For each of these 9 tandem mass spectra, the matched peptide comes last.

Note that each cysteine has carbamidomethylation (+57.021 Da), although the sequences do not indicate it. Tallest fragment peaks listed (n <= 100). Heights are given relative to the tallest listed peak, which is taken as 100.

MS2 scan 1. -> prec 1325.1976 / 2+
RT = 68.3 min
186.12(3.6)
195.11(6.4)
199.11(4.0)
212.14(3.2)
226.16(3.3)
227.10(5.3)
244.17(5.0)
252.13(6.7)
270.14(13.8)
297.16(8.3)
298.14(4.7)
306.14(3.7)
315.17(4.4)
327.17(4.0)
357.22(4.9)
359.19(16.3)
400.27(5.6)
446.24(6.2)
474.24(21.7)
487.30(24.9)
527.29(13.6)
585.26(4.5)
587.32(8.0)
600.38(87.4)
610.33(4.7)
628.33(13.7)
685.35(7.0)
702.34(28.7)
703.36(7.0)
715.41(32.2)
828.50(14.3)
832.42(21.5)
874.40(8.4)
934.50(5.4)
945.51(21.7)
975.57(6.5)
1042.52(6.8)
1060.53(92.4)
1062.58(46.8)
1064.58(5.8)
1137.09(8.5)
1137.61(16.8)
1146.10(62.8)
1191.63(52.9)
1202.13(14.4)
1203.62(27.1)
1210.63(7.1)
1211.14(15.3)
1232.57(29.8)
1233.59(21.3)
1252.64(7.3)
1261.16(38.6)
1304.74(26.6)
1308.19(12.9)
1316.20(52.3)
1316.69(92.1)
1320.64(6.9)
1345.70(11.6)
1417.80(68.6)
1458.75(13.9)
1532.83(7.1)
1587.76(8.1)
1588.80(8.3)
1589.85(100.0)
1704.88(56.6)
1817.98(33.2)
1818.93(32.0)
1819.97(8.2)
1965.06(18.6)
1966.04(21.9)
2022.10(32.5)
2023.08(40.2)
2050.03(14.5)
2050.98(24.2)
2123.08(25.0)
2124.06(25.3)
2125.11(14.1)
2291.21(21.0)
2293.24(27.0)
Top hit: KTEPATGFIDGDLIESFLDISRPK
Conf.: secure
Protein's organism: Homo sapiens
Order taken from the database: P4-A5, P23-K24
Ions assigned: 244.17: y(2) | 400.27: y(3) | 487.30: y(4) | 600.38: y(5) | 715.41: y(6) | 828.50: y(7) | 975.57: y(8) | 1062.58: y(9) | 1191.63: y(10) | 1304.74: y(11) | 1417.80: y(12) | 1532.83: y(13) | 1589.85: y(14) | 1704.88: y(15) | 1817.98: y(16) | 1965.06: y(17) | 2123.08: y(19) | 2291.21: y(21) | 1146.10: y(21)(2+) | 1210.63: y(22)(2+) | 1261.16: y(23)(2+) | 359.19: b(3) | 527.29: b(5) | 628.33: b(6) | 685.35: b(7) | 832.42: b(8) | 945.51: b(9) | 1060.53: b(10) | 1232.57: b(12) | 1458.75: b(14) | 1587.76: b(15) | 2050.03: b(19) | 1203.62: b(22)(2+) | 226.16: y(2)-18 | 1137.09: y(21)-18(2+) | 1137.61: y(21)-17(2+) | 1202.13: y(22)-17(2+) | 1252.64: y(23)-17(2+) | 212.14: b(2)-18 | 610.33: b(6)-18 | 1042.52: b(10)-18 | 1316.20: precursor-18(2+) | 1316.69: precursor-17(2+) | 199.11: int. EP-28 | 227.10: int. EP | 252.13: int. PAT-18 | 270.14: int. PAT | 298.14: int. EPA | 306.14: int. TGF | 327.17: int. PATG | 357.22: int. ISR | 474.24: int. PATGF | 587.32: int. PATGFI | 1211.14: y(22)(2+)+i

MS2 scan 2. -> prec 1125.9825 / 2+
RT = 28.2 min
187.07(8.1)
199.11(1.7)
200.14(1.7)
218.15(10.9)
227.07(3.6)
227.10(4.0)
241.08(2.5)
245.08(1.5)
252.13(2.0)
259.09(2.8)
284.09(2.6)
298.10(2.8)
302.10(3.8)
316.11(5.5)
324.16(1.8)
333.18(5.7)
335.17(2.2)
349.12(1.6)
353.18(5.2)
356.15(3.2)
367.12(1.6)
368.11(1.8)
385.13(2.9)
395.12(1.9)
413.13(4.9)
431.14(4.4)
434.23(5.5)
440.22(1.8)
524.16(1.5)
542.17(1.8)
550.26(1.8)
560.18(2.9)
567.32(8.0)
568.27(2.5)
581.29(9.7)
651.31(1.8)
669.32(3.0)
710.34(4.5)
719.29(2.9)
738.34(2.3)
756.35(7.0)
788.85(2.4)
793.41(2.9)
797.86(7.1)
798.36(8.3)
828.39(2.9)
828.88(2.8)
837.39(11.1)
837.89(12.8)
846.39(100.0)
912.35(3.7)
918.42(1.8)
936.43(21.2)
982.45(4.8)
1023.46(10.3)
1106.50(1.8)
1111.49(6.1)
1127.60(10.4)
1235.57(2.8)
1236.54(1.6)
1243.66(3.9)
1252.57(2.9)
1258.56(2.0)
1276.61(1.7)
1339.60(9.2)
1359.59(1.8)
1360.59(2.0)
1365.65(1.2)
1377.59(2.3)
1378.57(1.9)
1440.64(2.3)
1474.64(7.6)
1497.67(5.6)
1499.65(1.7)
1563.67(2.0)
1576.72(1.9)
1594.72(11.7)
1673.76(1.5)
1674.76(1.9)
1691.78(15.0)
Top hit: EDGEEPPGTSQTSPEEFTDAK
Conf.: secure
Protein's organism: Homo sapiens
Order taken from the database: E1-D2, Q11-T12, P14-E15, A20-K21
Ions assigned: 218.15: y(2) | 333.18: y(3) | 434.23: y(4) | 581.29: y(5) | 710.34: y(6) | 936.43: y(8) | 1023.46: y(9) | 1252.57: y(11) | 1339.60: y(12) | 1440.64: y(13) | 1497.67: y(14) | 1594.72: y(15) | 797.86: y(15)(2+) | 1691.78: y(16) | 846.39: y(16)(2+) | 245.08: b(2) | 302.10: b(3) | 431.14: b(4) | 560.18: b(5) | 912.35: b(9) | 200.14: y(2)-18 | 918.42: y(8)-18 | 1106.50: y(10)-18 | 1576.72: y(15)-18 | 788.85: y(15)-18(2+) | 1673.76: y(16)-18 | 1674.76: y(16)-17 | 837.39: y(16)-18(2+) | 837.89: y(16)-17(2+) | 227.07: b(2)-18 | 284.09: b(3)-18 | 413.13: b(4)-18 | 542.17: b(5)-18 | 187.07: int. GE | 199.11: int. EP-28 | 227.10: int. EP | 241.08: int. EE-18 | 252.13: int. PPG | 259.09: int. EE | 298.10: int. GEE-18 | 316.11: int. GEE | 324.16: int. EPP | 353.18: int. PPGT | 356.15: int. EEP | 440.22: int. PPGTS | 568.27: int. PPGTSQ | 719.29: int. PEEFTD | 798.36: y(15)(2+)+i

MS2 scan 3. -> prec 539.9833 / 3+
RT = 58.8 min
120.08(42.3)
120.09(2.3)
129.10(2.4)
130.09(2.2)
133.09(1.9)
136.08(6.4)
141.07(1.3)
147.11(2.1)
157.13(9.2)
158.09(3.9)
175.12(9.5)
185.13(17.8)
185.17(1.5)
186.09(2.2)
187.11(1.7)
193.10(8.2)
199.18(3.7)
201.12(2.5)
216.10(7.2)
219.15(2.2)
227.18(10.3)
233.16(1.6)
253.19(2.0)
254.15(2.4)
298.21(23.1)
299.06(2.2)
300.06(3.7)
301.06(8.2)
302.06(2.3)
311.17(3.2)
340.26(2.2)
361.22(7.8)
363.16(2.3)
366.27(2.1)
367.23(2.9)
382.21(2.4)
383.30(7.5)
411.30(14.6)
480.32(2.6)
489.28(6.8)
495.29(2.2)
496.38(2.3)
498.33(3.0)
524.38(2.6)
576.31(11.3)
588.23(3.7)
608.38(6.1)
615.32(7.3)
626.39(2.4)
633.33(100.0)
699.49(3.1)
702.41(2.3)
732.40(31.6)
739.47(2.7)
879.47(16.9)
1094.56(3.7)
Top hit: LALLLSQFVGSQSVR
Conf.: secure
Protein's organism: Homo sapiens
Order taken from the database: L1-A2, S6-Q7, S13-V14
Ions assigned: 175.12: y(1) | 361.22: y(3) | 489.28: y(4) | 576.31: y(5) | 633.33: y(6) | 732.40: y(7) | 879.47: y(8) | 1094.56: y(10) | 185.13: b(2) | 298.21: b(3) | 411.30: b(4) | 524.38: b(5) | 739.47: b(7) | 158.09: y(1)-17 | 615.32: y(6)-18 | 157.13: a(2) | 383.30: a(4) | 496.38: a(5) | 187.11: int. SV | 199.18: int. LL-28 | 201.12: int. LS | 216.10: int. SQ | 227.18: int. LL | 340.26: int. LLL | 363.16: int. SQF | 120.08: imm. F

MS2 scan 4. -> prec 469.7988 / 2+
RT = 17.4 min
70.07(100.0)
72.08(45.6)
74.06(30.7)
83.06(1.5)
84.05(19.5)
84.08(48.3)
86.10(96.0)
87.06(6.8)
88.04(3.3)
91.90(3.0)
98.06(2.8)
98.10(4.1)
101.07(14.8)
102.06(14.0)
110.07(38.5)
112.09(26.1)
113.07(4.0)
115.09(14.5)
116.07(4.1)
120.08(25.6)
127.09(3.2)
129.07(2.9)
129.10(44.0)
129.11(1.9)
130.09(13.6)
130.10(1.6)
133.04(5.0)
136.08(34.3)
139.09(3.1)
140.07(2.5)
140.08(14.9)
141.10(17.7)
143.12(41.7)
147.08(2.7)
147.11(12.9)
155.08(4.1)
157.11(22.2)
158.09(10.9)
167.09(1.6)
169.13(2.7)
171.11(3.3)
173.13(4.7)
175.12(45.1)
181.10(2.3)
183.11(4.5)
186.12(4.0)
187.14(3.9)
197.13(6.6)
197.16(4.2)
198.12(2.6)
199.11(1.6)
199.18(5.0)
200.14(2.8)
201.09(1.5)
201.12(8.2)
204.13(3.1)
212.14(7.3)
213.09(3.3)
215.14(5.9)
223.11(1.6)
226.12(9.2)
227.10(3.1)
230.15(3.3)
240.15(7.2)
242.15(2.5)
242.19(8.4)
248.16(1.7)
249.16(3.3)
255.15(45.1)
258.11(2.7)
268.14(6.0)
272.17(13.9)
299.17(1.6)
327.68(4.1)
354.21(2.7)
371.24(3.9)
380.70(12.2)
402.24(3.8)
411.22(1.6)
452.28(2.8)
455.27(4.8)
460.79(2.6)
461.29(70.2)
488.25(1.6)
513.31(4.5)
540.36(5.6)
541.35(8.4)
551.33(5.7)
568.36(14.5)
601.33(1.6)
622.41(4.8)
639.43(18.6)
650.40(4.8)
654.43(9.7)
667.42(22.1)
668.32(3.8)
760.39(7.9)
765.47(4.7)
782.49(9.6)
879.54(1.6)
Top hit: RQLGLVPR
Conf.: secure
Protein's organism: Homo sapiens
Order taken from the database: none
Ions assigned: 175.12: y(1) | 272.17: y(2) | 371.24: y(3) | 541.35: y(5) | 654.43: y(6) | 782.49: y(7) | 455.27: b(4) | 568.36: b(5) | 667.42: b(6) | 157.11: y(1)-18 | 158.09: y(1)-17 | 255.15: y(2)-17 | 354.21: y(3)-17 | 268.14: b(2)-17 | 551.33: b(5)-17 | 650.40: b(6)-17 | 129.11: a(1) | 540.36: a(5) | 639.43: a(6) | 460.79: precursor-18(2+) | 461.29: precursor-17(2+) | 143.12: int. LG-28 | 169.13: int. VP-28 | 171.11: int. LG | 197.13: int. VP | 242.15: int. QL | 299.17: int. QLG | 70.07: imm. P | 72.08: imm. V | 84.05: imm. Q-17 | 86.10: imm. L/I | 101.07: imm. Q | 112.09: imm. R-17

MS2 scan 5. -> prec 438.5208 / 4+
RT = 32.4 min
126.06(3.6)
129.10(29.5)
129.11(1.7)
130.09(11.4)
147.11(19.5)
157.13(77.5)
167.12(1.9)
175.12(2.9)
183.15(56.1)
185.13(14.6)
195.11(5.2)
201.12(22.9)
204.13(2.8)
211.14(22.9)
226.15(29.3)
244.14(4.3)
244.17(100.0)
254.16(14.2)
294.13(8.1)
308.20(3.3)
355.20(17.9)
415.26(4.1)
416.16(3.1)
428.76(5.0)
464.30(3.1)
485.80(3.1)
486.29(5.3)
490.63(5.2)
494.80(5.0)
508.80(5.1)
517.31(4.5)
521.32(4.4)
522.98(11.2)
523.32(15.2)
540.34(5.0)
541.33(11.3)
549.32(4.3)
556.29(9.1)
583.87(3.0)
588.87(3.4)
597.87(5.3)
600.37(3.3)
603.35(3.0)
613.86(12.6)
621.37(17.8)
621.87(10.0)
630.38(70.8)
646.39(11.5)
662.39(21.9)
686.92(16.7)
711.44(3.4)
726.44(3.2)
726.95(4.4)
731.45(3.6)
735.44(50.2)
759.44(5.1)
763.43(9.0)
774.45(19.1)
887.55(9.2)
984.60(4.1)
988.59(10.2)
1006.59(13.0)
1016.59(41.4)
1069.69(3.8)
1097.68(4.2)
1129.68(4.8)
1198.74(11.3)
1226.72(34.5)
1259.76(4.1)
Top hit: ALPPLPRPPTPKLEPK
Conf.: secure
Protein's organism: Homo sapiens
Order taken from the database: A1-L2, P6-R7, P8-T10, P11-K12, L13-E14
Ions assigned: 147.11: y(1) | 244.17: y(2) | 486.29: y(4) | 711.44: y(6) | 1006.59: y(9) | 1259.76: y(11) | 630.38: y(11)(2+) | 686.92: y(12)(2+) | 735.44: y(13)(2+) | 490.63: y(13)(3+) | 522.98: y(14)(3+) | 185.13: b(2) | 129.10: y(1)-18 | 130.09: y(1)-17 | 226.15: y(2)-18 | 355.20: y(3)-18 | 988.59: y(9)-18 | 494.80: y(9)-18(2+) | 621.37: y(11)-18(2+) | 621.87: y(11)-17(2+) | 726.44: y(13)-18(2+) | 167.12: b(2)-18 | 157.13: a(2) | 183.15: int. LP-28 | 195.11: int. PP | 211.14: int. LP | 254.16: int. PR | 308.20: int. LPP | 464.30: int. PLPR | 523.32: y(14)(3+)+i

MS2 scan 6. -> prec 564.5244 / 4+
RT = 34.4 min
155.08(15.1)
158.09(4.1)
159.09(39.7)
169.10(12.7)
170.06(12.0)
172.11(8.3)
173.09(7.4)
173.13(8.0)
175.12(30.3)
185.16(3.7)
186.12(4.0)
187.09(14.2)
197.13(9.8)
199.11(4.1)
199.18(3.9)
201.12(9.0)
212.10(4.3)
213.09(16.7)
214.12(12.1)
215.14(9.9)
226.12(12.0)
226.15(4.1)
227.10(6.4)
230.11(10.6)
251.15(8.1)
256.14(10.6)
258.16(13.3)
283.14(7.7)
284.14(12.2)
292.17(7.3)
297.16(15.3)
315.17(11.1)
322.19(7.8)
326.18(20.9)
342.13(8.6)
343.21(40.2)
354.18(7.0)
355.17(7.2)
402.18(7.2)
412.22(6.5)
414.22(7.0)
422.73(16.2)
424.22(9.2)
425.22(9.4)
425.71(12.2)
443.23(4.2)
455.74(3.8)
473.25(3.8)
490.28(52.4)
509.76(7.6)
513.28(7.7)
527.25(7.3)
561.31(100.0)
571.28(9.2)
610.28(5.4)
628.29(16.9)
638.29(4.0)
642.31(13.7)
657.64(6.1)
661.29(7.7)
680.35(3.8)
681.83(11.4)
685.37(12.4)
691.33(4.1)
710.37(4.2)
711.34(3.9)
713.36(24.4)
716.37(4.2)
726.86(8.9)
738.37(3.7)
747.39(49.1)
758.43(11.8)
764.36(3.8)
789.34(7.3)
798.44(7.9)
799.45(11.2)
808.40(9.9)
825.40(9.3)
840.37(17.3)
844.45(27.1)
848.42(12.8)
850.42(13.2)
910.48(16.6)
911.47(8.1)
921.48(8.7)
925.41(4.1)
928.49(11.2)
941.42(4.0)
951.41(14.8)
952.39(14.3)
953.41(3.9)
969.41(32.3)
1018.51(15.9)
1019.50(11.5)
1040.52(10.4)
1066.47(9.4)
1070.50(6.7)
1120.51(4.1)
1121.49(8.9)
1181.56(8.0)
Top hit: AAATQPDAKDTPDEPWAFPAR
Conf.: secure
Protein's organism: Homo sapiens
Order taken from the database: P6-E14, P19-A20
Ions assigned: 175.12: y(1) | 343.21: y(3) | 172.11: y(3)(2+) | 490.28: y(4) | 561.31: y(5) | 747.39: y(6) | 844.45: y(7) | 422.73: y(7)(2+) | 214.12: b(3) | 315.17: b(4) | 443.23: b(5) | 158.09: y(1)-17 | 326.18: y(3)-17 | 473.25: y(4)-17 | 414.22: y(7)-17(2+) | 297.16: b(4)-18 | 425.22: b(5)-18 | 527.25: b(11)-17(2+) | 186.12: a(3) | 342.13: int. PDE | 355.17: int. PWA | 412.22: int. PDAK | 159.09: imm. W

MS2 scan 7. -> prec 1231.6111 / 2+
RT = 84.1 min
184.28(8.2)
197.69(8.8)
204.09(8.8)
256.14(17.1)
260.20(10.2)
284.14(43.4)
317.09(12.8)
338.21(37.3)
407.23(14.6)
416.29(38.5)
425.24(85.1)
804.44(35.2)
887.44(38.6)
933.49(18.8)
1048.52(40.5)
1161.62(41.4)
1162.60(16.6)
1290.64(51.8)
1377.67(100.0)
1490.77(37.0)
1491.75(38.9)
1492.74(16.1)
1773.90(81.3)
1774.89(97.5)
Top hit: QLISSCPWLSELDESATEGVIK
Conf.: probable
Protein's organism: Homo sapiens
Order taken from the database: Q1-C6, P7-W8, S15-E18, G19-V20, I21-K22
Ions assigned: 260.20: y(2) | 416.29: y(4) | 804.44: y(8) | 933.49: y(9) | 1048.52: y(10) | 1161.62: y(11) | 1290.64: y(12) | 1377.67: y(13) | 1490.77: y(14) | 1773.90: y(16) | 887.44: y(16)(2+) | 338.21: b(3)-17 | 425.24: b(4)-17 | 256.14: int. PW-28 | 284.14: int. PW | 1774.89: y(16)+i

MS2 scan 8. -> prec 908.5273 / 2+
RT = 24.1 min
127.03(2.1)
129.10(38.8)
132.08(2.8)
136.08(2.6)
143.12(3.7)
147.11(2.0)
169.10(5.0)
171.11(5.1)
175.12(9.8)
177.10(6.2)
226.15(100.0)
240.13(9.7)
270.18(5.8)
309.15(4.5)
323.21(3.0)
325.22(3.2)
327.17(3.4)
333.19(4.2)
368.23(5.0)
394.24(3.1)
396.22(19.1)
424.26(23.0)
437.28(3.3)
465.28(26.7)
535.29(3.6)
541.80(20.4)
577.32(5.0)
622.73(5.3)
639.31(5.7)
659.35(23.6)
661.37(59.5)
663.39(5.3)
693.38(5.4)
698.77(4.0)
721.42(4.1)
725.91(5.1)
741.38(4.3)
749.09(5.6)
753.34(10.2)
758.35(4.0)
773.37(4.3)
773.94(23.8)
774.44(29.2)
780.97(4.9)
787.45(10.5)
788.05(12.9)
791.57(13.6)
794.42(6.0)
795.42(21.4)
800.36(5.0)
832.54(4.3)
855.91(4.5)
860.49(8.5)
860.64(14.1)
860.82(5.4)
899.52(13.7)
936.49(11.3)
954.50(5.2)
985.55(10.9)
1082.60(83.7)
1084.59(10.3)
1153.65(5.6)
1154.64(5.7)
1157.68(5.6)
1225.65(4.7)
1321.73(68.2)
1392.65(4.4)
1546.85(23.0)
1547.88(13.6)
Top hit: GLVPKPAAPPTKPTQWK
Conf.: secure
Protein's organism: Homo sapiens
Order taken from the database: G1-L2, P4-K5, P6-A7, P10-T11, P13-Q15
Ions assigned: 147.11: y(1) | 333.19: y(2) | 659.35: y(5) | 787.45: y(6) | 985.55: y(8) | 1082.60: y(9) | 541.80: y(9)(2+) | 1153.65: y(10) | 577.32: y(10)(2+) | 1321.73: y(12) | 661.37: y(12)(2+) | 773.94: y(14)(2+) | 171.11: b(2) | 270.18: b(3) | 129.10: y(1)-18 | 143.12: a(2) | 899.52: precursor-18(2+) | 169.10: int. PA | 226.15: int. PK | 240.13: int. PAA | 309.15: int. PTQ-18 | 323.21: int. PKP | 325.22: int. VPK | 327.17: int. PTQ | 368.23: int. KPAA | 424.26: int. PPTK | 465.28: int. PKPAA | 535.29: int. PAAPPT | 774.44: y(14)(2+)+i

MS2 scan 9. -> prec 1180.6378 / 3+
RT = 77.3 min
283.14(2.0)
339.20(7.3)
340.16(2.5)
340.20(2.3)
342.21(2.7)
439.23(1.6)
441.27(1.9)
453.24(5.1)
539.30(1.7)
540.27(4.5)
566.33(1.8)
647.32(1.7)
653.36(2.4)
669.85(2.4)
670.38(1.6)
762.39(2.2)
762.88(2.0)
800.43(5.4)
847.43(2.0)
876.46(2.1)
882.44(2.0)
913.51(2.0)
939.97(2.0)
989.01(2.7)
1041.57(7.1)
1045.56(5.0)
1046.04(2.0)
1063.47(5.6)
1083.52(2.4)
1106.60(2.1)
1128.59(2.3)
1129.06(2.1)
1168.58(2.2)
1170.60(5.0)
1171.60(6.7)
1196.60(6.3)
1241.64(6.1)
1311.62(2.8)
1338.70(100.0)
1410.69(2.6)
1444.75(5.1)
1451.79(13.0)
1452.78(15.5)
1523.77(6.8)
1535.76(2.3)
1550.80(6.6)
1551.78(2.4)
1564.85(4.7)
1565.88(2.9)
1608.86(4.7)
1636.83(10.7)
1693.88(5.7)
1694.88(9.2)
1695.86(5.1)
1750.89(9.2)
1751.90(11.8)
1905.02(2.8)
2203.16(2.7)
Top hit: VLLDPDGREEATGGLLGGPQLLPAEGALFLTTYR
Conf.: secure
Protein's organism: Homo sapiens
Order taken from the database: V1-D4, P5-D6, G7-G14, P19-Q20, G26-A27, F29-L30, T32-R34
Ions assigned: 439.23: y(3) | 540.27: y(4) | 800.43: y(6) | 913.51: y(7) | 1041.57: y(9) | 1170.60: y(10) | 1241.64: y(11) | 1338.70: y(12) | 669.85: y(12)(2+) | 1451.79: y(13) | 1564.85: y(14) | 441.27: b(4) | 653.36: b(6) | 1410.69: b(14) | 1523.77: b(15) | 762.39: b(15)(2+) | 1636.83: b(16) | 1693.88: b(17) | 847.43: b(17)(2+) | 1750.89: b(18) | 1608.86: a(16) | 283.14: int. GPQ | 339.20: int. PQL | 340.16: int. GGPQ | 1171.60: y(10)+i | 1694.88: b(17)+i | 1751.90: b(18)+i

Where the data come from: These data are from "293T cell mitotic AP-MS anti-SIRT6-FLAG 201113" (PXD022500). The sample was obtained from Homo sapiens. The study asks how SIRT6 and the anaphase-promoting complex (APC/C) regulate each other during mitosis. HEK293T cells stably expressing FLAG-tagged SIRT6 or an empty vector were arrested in mitosis with paclitaxel, and anti-FLAG immunoprecipitates were analysed by affinity purification mass spectrometry to find SIRT6 interaction partners. The sample: strain: HEK293T; material: cells; treatment: paclitaxel (mitotic arrest); time: mitosis; medium: DMEM with 10% fetal bovine serum; extract: anti-FLAG immunoprecipitation, in-gel digest. The proteins were cleaved with trypsin. Measured on Q Exactive HF (HCD).